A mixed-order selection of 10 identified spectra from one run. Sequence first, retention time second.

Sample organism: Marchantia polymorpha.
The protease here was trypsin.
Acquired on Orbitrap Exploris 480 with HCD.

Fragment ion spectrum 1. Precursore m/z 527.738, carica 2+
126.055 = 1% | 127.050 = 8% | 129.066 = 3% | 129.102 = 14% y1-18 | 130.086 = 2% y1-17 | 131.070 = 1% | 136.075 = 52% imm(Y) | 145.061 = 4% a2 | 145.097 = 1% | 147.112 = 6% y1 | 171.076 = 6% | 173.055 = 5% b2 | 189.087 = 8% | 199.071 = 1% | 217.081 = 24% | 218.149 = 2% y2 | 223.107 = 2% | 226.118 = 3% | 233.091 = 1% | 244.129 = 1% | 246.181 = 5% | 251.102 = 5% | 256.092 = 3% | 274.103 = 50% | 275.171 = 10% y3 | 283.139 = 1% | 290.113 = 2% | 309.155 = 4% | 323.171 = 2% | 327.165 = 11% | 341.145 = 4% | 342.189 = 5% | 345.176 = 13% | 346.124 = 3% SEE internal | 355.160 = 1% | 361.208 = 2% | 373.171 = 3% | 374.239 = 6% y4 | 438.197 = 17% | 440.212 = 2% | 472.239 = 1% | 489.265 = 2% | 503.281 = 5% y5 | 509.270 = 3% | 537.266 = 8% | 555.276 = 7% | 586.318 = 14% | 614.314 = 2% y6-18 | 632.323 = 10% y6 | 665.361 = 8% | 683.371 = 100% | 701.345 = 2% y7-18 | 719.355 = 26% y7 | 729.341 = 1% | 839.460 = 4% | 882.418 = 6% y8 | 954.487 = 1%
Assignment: GDYSEEVGAK
Estimated confidence: almost certain, 99%
RT: 33.8 min

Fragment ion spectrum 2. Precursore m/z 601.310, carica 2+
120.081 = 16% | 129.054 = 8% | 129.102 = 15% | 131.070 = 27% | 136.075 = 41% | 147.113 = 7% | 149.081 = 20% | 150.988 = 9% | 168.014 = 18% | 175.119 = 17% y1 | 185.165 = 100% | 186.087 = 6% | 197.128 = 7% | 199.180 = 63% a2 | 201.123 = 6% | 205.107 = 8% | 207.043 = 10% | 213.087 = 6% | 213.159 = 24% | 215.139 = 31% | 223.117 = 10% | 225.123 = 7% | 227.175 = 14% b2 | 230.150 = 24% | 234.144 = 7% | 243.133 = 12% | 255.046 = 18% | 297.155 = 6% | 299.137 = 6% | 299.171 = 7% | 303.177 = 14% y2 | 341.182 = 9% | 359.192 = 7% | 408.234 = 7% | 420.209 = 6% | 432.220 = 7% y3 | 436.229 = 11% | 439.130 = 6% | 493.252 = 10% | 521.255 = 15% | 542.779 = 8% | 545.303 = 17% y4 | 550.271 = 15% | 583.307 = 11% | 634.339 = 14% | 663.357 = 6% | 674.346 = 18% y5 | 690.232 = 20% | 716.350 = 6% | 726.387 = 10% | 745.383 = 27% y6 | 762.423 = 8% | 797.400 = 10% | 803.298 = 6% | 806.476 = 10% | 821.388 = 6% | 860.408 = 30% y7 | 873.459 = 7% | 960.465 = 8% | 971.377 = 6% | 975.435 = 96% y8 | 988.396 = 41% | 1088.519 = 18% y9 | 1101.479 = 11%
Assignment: LLDDAELEQR
Estimated confidence: highly likely, 90%
RT: 62.2 min

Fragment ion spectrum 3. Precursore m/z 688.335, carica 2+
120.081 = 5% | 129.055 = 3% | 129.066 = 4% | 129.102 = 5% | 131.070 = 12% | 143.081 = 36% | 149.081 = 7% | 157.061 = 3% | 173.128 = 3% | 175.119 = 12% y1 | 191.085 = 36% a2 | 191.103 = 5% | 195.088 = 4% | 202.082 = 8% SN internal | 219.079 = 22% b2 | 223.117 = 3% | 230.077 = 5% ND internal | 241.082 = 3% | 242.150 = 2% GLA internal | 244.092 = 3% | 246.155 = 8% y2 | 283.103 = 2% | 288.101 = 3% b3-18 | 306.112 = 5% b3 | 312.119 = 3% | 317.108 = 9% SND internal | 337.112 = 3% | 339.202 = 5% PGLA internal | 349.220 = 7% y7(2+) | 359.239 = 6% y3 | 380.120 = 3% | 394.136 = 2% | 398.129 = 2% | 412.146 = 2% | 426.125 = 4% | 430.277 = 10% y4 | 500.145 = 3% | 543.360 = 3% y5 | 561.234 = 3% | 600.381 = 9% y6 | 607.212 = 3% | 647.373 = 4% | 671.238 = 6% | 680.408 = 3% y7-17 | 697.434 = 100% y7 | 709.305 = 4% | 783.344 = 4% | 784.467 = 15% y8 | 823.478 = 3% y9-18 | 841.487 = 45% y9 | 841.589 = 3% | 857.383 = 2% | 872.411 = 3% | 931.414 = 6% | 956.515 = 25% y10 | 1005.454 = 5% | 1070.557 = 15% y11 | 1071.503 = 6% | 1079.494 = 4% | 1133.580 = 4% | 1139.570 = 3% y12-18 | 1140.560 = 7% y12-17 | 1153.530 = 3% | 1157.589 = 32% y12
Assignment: SMSNDGSPGLAIAR
Estimated confidence: almost certain, 99%
RT: 57.3 min

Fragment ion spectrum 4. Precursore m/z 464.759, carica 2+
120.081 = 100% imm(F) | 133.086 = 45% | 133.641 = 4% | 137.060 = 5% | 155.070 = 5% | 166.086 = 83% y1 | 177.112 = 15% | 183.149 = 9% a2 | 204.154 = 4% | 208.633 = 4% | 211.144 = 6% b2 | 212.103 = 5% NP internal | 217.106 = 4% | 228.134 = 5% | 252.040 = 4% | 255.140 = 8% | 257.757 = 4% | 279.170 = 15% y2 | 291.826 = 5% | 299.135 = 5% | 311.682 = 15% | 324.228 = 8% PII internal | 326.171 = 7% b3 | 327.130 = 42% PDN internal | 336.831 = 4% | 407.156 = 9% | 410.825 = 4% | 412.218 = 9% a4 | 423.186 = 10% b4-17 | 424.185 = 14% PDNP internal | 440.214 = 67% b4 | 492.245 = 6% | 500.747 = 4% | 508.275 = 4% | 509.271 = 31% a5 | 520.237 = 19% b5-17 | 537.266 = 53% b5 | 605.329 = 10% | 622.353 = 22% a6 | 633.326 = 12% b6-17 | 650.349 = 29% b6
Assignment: LPDNPIIF
Estimated confidence: almost certain, 99%
RT: 114.0 min

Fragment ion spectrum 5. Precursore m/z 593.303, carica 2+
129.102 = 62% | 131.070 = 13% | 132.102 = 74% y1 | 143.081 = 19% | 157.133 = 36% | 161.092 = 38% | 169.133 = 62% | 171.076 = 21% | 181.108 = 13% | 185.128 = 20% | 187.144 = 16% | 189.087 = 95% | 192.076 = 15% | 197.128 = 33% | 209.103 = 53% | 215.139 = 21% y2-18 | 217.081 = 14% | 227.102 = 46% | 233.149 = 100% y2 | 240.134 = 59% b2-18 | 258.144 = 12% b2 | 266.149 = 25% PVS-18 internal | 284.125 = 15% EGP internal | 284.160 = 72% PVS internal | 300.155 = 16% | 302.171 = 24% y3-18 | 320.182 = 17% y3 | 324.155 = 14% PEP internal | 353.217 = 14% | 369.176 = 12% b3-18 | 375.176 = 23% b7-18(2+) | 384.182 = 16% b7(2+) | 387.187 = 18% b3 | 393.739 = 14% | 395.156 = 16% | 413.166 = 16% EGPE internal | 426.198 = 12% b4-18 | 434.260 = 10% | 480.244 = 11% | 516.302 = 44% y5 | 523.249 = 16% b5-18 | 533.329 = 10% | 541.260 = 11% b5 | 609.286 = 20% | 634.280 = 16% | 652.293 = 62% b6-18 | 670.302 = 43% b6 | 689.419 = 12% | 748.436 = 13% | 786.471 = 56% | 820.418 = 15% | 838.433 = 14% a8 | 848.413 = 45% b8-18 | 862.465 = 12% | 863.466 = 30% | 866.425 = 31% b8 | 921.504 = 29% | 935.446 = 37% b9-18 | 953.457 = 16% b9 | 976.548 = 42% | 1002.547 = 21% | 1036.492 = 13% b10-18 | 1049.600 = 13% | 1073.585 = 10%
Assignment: EKEGPEPVSTL
Estimated confidence: almost certain, 99%
RT: 51.0 min

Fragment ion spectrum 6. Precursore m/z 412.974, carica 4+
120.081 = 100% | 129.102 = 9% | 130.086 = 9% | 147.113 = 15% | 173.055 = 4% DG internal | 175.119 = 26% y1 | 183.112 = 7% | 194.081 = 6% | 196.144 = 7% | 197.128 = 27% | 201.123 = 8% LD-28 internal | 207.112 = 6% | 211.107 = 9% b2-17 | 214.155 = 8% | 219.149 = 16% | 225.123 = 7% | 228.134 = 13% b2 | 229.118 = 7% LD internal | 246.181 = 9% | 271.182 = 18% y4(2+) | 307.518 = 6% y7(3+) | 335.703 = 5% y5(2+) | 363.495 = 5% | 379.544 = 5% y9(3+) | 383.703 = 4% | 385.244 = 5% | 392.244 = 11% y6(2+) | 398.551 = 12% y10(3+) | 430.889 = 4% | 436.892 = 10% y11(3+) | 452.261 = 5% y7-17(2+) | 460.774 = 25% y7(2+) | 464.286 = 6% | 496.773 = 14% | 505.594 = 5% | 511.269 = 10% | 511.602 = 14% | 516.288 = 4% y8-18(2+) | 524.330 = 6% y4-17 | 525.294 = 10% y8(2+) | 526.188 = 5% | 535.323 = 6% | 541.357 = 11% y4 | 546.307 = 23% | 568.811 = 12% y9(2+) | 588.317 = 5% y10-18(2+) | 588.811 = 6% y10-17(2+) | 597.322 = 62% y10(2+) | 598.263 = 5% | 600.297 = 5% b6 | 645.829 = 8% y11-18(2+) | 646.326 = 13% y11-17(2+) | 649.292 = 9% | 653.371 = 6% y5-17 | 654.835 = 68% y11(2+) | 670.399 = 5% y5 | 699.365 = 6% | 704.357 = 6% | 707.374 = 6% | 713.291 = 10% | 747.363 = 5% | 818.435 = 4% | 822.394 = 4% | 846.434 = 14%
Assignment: VQLDGSEHIEPIRR
Estimated confidence: almost certain, 99%
RT: 46.6 min

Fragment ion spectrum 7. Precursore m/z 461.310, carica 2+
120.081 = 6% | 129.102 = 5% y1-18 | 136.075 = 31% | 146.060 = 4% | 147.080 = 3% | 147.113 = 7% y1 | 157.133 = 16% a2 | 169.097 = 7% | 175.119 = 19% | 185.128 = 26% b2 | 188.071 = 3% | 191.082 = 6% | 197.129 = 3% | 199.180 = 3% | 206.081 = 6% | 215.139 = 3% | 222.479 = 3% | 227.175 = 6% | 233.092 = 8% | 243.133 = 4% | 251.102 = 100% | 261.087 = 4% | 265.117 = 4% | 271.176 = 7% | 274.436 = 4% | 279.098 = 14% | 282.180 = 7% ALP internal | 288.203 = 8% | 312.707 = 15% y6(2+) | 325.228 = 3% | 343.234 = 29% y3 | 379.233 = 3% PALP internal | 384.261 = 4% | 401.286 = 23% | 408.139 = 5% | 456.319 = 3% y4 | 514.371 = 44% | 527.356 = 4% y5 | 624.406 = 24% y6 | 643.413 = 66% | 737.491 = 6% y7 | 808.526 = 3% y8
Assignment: LALPALPVK
Estimated confidence: almost certain, 99%
RT: 84.2 min

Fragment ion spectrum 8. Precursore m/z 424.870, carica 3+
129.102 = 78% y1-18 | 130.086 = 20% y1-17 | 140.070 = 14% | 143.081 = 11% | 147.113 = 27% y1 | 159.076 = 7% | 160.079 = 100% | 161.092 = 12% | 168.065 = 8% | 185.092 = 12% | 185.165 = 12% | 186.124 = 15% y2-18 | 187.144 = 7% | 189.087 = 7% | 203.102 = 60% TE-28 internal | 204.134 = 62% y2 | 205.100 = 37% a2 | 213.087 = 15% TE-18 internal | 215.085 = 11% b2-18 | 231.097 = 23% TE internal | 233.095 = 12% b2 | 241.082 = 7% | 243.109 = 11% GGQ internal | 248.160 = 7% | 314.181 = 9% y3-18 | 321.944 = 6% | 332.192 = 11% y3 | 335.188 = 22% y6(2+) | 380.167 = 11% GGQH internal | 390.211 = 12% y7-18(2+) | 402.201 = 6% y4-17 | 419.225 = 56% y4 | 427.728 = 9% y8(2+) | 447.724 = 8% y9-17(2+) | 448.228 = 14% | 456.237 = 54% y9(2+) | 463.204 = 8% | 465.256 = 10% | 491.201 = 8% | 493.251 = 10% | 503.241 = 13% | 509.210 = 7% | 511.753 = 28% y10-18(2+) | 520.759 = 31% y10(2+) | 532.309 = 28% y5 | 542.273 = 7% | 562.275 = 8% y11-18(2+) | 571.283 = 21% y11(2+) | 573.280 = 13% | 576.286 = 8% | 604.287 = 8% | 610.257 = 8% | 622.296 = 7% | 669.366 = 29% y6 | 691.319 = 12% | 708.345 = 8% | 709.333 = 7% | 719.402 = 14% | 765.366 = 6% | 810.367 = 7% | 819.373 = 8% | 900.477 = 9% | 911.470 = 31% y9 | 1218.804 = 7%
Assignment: MTEGGQHLSQGK
Estimated confidence: almost certain, 99%
RT: 18.0 min

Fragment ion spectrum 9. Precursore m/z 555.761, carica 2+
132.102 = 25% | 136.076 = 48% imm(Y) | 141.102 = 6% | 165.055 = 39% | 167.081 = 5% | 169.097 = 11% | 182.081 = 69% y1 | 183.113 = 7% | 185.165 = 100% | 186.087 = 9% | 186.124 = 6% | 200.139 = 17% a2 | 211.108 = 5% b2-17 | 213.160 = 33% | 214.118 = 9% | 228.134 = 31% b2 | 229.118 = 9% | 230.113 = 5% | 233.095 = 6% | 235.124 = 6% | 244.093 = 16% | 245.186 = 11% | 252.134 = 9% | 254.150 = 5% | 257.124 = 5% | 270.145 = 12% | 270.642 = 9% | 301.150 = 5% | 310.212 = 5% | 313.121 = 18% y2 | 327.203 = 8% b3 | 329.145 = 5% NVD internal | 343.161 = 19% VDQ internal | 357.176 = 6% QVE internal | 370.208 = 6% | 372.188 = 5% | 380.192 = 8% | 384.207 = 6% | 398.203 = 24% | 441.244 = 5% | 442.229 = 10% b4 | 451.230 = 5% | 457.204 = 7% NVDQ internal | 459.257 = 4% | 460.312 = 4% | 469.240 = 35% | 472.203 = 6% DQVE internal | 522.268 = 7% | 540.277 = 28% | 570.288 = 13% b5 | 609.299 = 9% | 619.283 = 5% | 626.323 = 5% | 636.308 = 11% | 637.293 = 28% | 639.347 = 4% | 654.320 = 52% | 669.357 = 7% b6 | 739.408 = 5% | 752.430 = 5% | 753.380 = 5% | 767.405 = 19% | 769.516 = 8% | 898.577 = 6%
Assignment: INVDQVEMY
Estimated confidence: almost certain, 99%
RT: 91.0 min

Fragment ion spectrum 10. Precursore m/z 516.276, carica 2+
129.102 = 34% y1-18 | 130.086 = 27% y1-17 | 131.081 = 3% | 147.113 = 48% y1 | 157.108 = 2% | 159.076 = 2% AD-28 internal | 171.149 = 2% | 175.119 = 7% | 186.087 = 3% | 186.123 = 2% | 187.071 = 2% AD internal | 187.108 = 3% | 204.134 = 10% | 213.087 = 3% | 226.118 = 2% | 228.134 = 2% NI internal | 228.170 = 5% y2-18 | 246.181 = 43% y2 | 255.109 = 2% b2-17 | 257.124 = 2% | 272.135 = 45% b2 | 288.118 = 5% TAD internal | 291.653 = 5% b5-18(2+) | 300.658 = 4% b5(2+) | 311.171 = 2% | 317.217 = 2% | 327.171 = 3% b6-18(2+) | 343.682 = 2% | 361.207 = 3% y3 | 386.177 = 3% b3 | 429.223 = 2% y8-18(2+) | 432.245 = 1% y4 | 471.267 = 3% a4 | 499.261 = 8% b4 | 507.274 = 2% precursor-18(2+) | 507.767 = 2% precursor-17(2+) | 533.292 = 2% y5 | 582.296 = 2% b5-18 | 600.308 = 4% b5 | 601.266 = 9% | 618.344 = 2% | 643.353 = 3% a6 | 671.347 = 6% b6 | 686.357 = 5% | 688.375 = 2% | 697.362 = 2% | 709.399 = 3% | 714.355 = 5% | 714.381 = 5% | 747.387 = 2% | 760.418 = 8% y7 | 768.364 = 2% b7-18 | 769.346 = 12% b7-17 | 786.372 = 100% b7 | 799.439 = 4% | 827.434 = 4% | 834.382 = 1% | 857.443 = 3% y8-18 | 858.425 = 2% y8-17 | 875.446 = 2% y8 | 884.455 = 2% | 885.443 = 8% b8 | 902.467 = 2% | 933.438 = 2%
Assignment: RN[Deamidated]NITADVK
Estimated confidence: almost certain, 99%
RT: 25.5 min